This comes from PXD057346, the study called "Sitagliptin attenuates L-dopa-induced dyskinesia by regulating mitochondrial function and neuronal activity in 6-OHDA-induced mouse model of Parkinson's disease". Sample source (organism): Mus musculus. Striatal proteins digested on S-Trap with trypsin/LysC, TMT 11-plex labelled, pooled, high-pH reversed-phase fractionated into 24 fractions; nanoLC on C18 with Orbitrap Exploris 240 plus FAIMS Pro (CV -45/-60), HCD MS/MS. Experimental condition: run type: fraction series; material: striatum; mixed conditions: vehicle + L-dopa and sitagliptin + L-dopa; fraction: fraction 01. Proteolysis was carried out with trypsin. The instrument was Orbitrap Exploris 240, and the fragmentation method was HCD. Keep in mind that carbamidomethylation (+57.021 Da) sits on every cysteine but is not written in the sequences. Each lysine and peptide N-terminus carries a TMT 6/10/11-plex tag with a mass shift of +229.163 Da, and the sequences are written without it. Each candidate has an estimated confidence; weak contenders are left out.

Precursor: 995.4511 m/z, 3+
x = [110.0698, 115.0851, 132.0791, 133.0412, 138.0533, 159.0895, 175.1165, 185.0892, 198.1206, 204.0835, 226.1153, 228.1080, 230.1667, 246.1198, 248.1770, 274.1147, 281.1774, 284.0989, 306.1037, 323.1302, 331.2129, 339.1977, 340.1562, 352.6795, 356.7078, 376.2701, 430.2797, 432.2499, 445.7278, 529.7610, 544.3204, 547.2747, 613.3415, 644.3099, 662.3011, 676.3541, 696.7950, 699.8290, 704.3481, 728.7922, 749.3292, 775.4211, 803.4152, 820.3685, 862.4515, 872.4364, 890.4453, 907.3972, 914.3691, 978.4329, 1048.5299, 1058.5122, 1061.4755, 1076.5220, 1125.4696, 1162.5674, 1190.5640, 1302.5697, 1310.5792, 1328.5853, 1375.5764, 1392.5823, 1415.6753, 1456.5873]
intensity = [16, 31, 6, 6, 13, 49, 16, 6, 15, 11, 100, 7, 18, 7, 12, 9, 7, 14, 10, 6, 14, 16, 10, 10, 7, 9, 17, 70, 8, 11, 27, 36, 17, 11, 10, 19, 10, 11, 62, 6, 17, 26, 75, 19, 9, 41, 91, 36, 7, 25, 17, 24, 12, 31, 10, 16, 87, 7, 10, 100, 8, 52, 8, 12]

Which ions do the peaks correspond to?
133.04 (C(cam) immonium); 159.09 (W immonium); 175.12 (y1); 185.09 (internal PS); 198.12 (internal PQ-CO); 226.12 (internal PQ); 230.17 (cleaved tag); 246.12 (internal SW-CO); 274.11 (internal SW); 331.21 (b1); 339.20 (internal PQI); 340.16 (internal NPQ); 430.28 (b2); 432.25 (y4); 544.32 (b3); 547.27 (y5); 662.30 (y6); 676.35 (a4); 696.80 (y14-CH4SO++); 704.35 (b4); 728.79 (y14++); 749.33 (y7); 775.42 (a5); 803.42 (b5); 820.37 (y8); 862.45 (a6); 872.44 (b6-H2O); 890.45 (b6); 907.40 (y9); 978.43 (y10); 1048.53 (a7); 1058.51 (b7-H2O); 1061.48 (y11-CH4SO); 1076.52 (b7); 1125.47 (y11); 1162.57 (a8); 1190.56 (b8); 1392.58 (y14-CH4SO); 1415.68 (b10); 1456.59 (y14)

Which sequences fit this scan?
TVNCVSWNPQIPSM[+15.9949]M[+15.9949]ASASDDGTVR (prob. 99%)

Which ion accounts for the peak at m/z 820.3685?
m/z 820.3685: y8, the last 8 residues (ASDDGTVR), charge 1+.